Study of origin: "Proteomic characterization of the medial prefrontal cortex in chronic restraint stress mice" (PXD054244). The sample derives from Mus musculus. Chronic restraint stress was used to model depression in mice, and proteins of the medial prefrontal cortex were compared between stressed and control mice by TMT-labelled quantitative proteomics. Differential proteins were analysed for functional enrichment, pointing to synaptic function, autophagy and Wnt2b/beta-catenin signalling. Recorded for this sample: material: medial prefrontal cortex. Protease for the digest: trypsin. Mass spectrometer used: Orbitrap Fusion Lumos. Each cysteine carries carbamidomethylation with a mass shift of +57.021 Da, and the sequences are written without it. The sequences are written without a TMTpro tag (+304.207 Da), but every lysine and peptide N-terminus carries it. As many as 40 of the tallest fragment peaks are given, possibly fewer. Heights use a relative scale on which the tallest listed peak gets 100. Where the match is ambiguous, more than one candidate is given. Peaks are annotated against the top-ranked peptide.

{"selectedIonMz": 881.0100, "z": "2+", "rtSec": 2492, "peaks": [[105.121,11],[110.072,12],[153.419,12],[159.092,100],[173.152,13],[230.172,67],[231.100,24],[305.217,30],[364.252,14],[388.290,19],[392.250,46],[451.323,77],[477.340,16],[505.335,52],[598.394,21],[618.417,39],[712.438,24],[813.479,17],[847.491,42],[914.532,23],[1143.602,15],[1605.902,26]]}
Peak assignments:
m/z 451.323: y1 +K
m/z 598.394: y2 +F
m/z 712.438: y3 +N
m/z 813.479: y4 +T
m/z 914.532: y5 +T
m/z 1143.602: y7 +ND
m/z 392.250: b1 +S
m/z 505.335: b2 +L
m/z 618.417: b3 +L
m/z 847.491: b5 +ND
m/z 364.252: a1
m/z 477.340: a2
m/z 305.217: whole tag
Interpretation: SLLNDTTNFK (0.99)
Formula: C66[13C]14H131N15[15N]4O24
Theoretical neutral mass: 1759.9965 Da
Explained intensity: 59%
Backbone bonds with an ion: 8 of 9
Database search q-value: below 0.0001
Source protein: DCN1-like protein 4 (Dcun1d4, Q8CCA0)
Location: 185-194
Protein's organism: Mus musculus